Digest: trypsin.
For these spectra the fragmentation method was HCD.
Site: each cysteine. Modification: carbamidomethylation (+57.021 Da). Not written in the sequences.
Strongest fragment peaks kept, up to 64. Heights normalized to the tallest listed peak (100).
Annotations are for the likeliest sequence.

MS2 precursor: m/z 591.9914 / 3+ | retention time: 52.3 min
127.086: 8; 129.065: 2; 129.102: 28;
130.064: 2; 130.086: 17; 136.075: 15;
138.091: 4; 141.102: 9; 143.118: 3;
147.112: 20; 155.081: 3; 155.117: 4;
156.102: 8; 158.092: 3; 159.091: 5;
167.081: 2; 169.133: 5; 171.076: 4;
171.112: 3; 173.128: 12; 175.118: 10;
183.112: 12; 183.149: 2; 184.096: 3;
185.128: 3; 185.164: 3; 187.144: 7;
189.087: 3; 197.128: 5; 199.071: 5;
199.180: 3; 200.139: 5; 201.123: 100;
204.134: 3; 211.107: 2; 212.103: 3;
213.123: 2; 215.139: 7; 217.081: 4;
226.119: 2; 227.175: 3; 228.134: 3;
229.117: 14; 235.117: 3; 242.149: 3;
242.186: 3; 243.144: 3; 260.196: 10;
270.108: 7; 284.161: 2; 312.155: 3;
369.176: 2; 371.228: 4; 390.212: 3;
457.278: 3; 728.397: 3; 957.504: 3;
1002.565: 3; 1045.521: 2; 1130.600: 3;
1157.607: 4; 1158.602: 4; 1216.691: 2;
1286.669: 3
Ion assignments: 147.112 = y1 +K | 260.196 = y2 +L | 1002.565 = y8 | 1216.691 = y10 +TL | 229.117 = b2 +DL | 129.102 = y1-H2O | 130.086 = y1-NH3 | 242.186 = y2-H2O | 371.228 = y3-NH3 | 211.107 = b2-H2O | 201.123 = a2
Call: DLESLTLDRETLQLK
Probability correct: 90%
Mods: none; Cleavages seen: 5 of 14; Order not fixed by the main ion series: D1-L2, E3-L5, T6-L7, D8-Q13